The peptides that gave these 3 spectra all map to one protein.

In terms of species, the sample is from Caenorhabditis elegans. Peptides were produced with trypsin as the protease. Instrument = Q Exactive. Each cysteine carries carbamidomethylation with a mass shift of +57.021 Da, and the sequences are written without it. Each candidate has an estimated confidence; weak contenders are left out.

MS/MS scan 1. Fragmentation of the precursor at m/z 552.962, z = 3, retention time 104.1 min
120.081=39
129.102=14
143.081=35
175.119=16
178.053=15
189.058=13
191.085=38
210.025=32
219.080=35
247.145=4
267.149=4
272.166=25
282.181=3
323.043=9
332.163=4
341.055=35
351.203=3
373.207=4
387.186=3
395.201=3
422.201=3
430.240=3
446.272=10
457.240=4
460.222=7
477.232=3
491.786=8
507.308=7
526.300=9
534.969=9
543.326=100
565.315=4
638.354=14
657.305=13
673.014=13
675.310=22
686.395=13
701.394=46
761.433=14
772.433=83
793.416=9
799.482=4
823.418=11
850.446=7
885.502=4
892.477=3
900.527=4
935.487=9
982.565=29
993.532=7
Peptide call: SMLGATNPLASAPGTIR
Match confidence: high, 99%
Identified fragments:
175.119,y1
446.272,y4
543.326,y5
272.166,y5++
701.394,y7
351.203,y7++
772.433,y8
982.565,y10
491.786,y10++
219.080,b2
332.163,b3
460.222,b5
675.310,b7
526.300,y5-NH3
657.305,b7-H2O
191.085,a2
282.181,PLA internal

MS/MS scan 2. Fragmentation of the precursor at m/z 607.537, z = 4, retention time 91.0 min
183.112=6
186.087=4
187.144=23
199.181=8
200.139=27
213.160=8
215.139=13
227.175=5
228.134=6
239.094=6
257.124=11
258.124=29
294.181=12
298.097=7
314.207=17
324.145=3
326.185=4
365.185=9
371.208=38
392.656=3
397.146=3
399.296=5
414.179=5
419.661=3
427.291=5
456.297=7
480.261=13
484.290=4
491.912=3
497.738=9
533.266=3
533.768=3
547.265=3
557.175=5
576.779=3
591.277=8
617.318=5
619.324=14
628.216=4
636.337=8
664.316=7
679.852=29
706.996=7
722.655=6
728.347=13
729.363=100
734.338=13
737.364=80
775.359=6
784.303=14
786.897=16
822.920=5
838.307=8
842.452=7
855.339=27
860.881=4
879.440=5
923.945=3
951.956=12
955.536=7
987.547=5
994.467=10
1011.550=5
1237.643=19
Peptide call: NICHGSDAVDSANREIAHWFK
Match confidence: high, 99%
Identified fragments:
294.181,y2
480.261,y3
617.318,y4
636.337,y10++
679.852,y11++
737.364,y12++
491.912,y12+++
786.897,y13++
951.956,y17++
228.134,b2
784.303,b7
392.656,b7++
855.339,b8
838.307,b8-NH3
419.661,b8-NH3++
200.139,a2
397.146,HGSD internal

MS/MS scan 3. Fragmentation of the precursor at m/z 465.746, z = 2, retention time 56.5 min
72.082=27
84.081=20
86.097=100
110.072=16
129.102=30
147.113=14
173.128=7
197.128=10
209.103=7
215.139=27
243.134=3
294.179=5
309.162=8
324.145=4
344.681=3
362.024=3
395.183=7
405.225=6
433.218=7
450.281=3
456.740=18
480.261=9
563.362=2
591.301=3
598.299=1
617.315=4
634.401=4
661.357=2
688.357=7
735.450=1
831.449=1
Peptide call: EIAHWFK
Match confidence: high, 99%
Identified fragments:
147.113,y1
294.179,y2
480.261,y3
617.315,y4
309.162,y4++
688.357,y5
344.681,y5++
243.134,b2
129.102,y1-H2O
433.218,b4-H2O
215.139,a2
456.740,parent-H2O++
209.103,AH internal
324.145,HW internal
395.183,AHW internal
84.081,imm K-NH3
86.097,imm L/I
110.072,imm H

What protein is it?
Nucleoside diphosphate kinase (ndk-1, Q93576).

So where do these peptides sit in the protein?
SMLGATNPLASAPGTIR (89-105), NICHGSDAVDSANREIAHWFK (115-135), EIAHWFK (129-135).

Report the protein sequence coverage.
38 of 153 residues, which is 25%.